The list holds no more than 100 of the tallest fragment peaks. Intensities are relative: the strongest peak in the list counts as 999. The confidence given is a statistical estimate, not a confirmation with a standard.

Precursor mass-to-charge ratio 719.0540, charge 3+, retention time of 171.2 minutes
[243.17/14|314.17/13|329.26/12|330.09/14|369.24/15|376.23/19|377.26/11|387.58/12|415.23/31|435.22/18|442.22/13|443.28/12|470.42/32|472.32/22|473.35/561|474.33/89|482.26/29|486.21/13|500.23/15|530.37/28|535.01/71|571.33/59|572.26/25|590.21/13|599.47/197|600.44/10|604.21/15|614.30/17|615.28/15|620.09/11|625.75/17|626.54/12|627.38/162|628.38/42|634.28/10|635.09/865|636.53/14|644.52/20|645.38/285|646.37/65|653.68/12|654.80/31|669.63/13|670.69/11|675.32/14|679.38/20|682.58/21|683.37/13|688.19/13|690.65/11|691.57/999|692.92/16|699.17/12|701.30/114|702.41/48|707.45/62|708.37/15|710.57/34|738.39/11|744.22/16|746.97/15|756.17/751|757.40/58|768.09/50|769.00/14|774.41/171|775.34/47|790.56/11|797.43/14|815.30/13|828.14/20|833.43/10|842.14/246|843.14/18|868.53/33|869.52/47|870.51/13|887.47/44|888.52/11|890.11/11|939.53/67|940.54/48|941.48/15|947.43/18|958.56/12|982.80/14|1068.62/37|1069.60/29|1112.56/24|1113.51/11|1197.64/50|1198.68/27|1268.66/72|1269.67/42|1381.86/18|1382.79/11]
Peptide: (tmt)-VLEPEAAEEALEN(deam)GPK(tmt) (prob. 98%)
Modifications: a TMT 6/10/11-plex tag on the N-terminus, deamidation on N13 and a TMT 6/10/11-plex tag on K16
Molecular formula: C89[13C]8H157N19[15N]2O33
Calculated mass: 2154.1462 Da
Precursor error: -2.8 ppm
Share of listed intensity explained: 78%
Bonds covered: 10 of 15
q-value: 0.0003
Measured neutral mass: 2154.140 Da
Residues whose order the peaks leave open: V1-E3, P4-A6, P15-K16
Peak identities: y2 473.35; y2 iso1 474.33; y3 530.37; b8++ 535.01; b3 571.33; b3 iso1 572.26; b9++ 599.47; y4-H2O 627.38; b10++ 635.09; y10++ 644.52; y4 645.38; y4 iso1 646.37; b11++ 691.57; b12++ 756.17; y5 774.41; y5 iso1 775.34; b14++ 842.14; b6 868.53; y6-H2O 869.52; y6-H2O iso1 870.51; y6 887.47; y6 iso1 888.52; b7 939.53; b8 1068.62; b9 1197.64; b9 iso1 1198.68; b10 1268.66

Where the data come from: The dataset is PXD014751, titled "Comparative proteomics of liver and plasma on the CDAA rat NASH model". Source organism: Rattus norvegicus. Sample details: strain: Han Wistar (RjHan:WI); time: 12 weeks on diet; diet: CDAA and CSAA animals mixed in one TMT plex. The peptides come from proteins digested with trypsin. Spectra were recorded on Orbitrap Fusion Lumos using CID fragmentation. MS2 resolution: low (0.5 m/z tolerance).